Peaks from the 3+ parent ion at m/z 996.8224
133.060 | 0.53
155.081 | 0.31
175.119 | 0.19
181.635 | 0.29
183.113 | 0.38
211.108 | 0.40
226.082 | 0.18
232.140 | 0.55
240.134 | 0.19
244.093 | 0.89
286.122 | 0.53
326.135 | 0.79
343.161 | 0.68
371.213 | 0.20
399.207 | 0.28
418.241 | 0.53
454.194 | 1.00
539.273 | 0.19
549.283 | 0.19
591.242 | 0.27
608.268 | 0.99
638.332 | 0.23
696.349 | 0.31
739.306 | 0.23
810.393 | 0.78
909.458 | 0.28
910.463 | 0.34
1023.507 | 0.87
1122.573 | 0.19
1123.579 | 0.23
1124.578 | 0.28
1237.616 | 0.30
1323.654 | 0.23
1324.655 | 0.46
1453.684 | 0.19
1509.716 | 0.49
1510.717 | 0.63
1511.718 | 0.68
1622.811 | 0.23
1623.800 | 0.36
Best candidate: [Gln->pyro-Glu]-QVDQPGMIGTVGSILGESNVNVNFMSVGR
Assignment confidence: 99%
Could also be: none in contention
Elemental formula: C127H206N36O43S2
Calculated monoisotopic mass: 2987.4481 Da
Precursor mass error: -0.9 ppm
Intensity explained: 80%
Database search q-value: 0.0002
What each peak is: internal-PG 155.081, y1 175.119, a2 183.113, b2 211.108, y2 232.140, internal-DQ 244.093, internal-PGM 286.122, b3 326.135, internal-VDQ 343.161, internal-PGMI 399.207, y4 418.241, b4 454.194, y5 549.283, b6-NH3 591.242, b6 608.268, y6 696.349, b7 739.306, y7 810.393, y8 909.458, y9 1023.507, y10 1122.573, y10 13C 1123.579, y10 13C2 1124.578, y12 1323.654, y14 1509.716, y14 13C 1510.717, y14 13C2 1511.718, y15 1622.811

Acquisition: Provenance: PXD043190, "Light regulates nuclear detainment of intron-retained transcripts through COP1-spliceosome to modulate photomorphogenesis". Sampled organism(s): Arabidopsis thaliana. Digested with trypsin. The instrument in this experiment was Orbitrap Fusion; ions were fragmented by HCD.